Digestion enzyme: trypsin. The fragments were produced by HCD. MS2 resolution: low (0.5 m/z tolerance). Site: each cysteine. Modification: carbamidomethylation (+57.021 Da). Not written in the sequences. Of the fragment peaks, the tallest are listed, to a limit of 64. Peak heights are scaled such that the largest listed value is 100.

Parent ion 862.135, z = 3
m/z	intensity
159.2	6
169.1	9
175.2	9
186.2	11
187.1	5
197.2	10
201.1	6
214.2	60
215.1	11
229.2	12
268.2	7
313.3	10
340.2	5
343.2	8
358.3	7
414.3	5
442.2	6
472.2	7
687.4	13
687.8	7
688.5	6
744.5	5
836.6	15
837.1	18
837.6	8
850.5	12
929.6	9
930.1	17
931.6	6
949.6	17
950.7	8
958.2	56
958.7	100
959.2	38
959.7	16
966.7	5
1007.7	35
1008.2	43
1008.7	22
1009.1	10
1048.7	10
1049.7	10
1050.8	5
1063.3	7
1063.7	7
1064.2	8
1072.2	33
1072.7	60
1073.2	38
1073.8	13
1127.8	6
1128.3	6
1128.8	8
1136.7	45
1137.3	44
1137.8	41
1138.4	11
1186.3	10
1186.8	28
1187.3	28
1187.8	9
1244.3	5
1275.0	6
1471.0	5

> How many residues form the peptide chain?
Its length is 23 residues.

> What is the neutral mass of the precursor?
2583.383 Da. Working: subtract the proton mass 1.00728 from the m/z, then multiply by 3.

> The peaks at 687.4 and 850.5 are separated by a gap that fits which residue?
The gap equals 163.1 and corresponds to tyrosine (Y), which has a residue mass of 163.1.

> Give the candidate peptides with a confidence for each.
- VNVEEVGGEALGRLLVVYPWTQR 99%

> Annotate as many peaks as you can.
  175.2 y1
  687.4 y5
  850.5 y6
  1048.7 y8
  1275.0 y10
  744.5 y12^2+
  836.6 y14^2+
  929.6 y16^2+
  958.2 y17^2+
  1007.7 y18^2+
  1072.2 y19^2+
  1136.7 y20^2+
  1186.3 y21^2+
  214.2 b2
  313.3 b3
  442.2 b4
  931.6 y7-H2O
  1471.0 y12-NH3
  1063.3 y19-H2O^2+
  1127.8 y20-H2O^2+
  197.2 b2-NH3
  186.2 a2
  414.3 a4
  949.6 y7 or b18^2+
  159.2 imm(W)

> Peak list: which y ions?
y1, y5, y6, y8, y10, y12, y14, y16, y17, y18, y19, y20 and y21.